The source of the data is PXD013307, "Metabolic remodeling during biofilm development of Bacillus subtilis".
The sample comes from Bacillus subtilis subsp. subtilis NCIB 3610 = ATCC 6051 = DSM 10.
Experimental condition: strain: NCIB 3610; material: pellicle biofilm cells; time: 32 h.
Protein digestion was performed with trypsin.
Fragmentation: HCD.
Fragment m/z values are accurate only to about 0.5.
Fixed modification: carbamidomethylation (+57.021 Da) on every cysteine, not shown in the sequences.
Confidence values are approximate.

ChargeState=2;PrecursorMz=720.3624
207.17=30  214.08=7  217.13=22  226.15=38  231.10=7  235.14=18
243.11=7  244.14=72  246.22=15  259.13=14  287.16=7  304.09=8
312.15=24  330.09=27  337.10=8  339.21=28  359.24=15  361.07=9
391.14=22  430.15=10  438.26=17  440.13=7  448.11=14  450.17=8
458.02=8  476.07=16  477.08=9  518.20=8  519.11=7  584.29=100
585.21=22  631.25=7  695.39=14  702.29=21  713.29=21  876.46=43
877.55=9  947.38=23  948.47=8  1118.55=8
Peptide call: FSSGNAYEPQIVK
Reliability: very high
Elemental formula: C65H98N16O21; Calculated monoisotopic mass: 1438.7092 Da; Precursor mass error: +0.7 ppm; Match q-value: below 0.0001
Fragment assignments:
207.17=30 [a2]  214.08=7 [?]  217.13=22 [b2-18]  226.15=38 [?]  231.10=7 [?]  235.14=18 [b2]
243.11=7 [?]  244.14=72 [?]  246.22=15 [y2]  259.13=14 [?]  287.16=7 [?]  304.09=8 [b3-18]
312.15=24 [?]  330.09=27 [?]  337.10=8 [?]  339.21=28 [?]  359.24=15 [y3]  361.07=9 [b4-18]
391.14=22 [?]  430.15=10 [?]  438.26=17 [?]  440.13=7 [?]  448.11=14 [?]  450.17=8 [?]
458.02=8 [?]  476.07=16 [b5-17]  477.08=9 [?]  518.20=8 [?]  519.11=7 [?]  584.29=100 [y5]
585.21=22 [y5 M+1]  631.25=7 [?]  695.39=14 [y6-18]  702.29=21 [?]  713.29=21 [y6]  876.46=43 [y7]
877.55=9 [y7 M+1]  947.38=23 [y8]  948.47=8 [y8 M+1]  1118.55=8 [y10]